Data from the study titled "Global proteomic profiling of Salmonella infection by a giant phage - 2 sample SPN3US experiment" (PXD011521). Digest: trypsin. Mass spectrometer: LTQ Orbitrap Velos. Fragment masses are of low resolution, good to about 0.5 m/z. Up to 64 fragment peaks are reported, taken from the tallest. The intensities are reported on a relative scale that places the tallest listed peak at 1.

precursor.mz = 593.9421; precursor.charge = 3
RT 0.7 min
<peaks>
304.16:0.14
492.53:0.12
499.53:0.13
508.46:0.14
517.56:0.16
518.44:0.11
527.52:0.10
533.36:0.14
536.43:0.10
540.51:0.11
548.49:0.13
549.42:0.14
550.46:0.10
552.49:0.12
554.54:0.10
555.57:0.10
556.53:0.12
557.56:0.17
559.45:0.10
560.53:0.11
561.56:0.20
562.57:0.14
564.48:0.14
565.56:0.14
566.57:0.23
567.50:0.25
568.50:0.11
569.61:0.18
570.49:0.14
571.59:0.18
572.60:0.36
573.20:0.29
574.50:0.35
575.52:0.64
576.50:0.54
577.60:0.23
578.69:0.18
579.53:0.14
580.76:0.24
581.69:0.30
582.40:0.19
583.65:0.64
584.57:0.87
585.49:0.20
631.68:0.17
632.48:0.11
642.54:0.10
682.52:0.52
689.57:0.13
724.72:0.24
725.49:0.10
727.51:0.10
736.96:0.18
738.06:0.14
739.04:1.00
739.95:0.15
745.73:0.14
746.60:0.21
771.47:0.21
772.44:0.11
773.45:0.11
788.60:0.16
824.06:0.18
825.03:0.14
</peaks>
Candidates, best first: {"M[Oxidation]GVLTEVSNDEERER": "99%"}
Formula: C70H118N22O30S
Calculated monoisotopic mass: 1778.8105 Da
Bonds covered: 3 of 14
Neutral mass: 1778.804 Da
Annotation:
739.04	y12^2+ or b13^2+
682.52	y11^2+
567.50	y9^2+
788.60	y13^2+
304.16	y2 or b3